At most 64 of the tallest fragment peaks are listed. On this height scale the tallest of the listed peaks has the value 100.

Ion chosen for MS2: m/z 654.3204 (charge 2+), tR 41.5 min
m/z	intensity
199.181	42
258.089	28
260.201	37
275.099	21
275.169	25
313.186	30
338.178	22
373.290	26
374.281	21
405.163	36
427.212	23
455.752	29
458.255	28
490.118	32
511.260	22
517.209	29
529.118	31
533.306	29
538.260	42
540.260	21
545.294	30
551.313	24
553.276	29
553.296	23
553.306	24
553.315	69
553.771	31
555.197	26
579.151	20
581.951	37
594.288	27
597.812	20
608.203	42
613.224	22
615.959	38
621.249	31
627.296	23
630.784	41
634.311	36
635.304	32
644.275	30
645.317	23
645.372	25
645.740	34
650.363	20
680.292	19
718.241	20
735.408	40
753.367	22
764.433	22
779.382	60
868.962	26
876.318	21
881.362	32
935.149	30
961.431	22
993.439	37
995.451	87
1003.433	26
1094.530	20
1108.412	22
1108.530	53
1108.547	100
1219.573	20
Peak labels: y2 (260.201); b3 (313.186); b5-H2O (511.260); y4 (533.306); precursor-H2O++ (645.317); y6 (779.382); y8 (995.451); y9 (1108.530); y10-NH3 (1219.573)
Suggested sequence: AQLSEDMC(+57.02)LIK, probability 98%
Mods: carbamidomethylation on C8
Molecular formula: C54H94N14O19S2
Theoretical neutral mass: 1306.6261 Da
Error: +0.1 ppm
Matched intensity: 18%
Cleavages seen: 5 of 10
Source protein: Gfo/Idh/MocA family oxidoreductase (NEF87_003807, A0ABY6HVH4)
Species: Candidatus Lokiarchaeum
Neutral mass: 1306.626 Da

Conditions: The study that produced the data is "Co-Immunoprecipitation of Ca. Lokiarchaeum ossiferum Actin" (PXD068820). Taxon: Candidatus Lokiarchaeum ossiferum. Sample details: material: formaldehyde-crosslinked cell lysate; treatment: IgG beads (control); extract: immunoprecipitation, on-bead digest. Digestion enzyme: trypsin. Note that the instrument was timsTOF HT.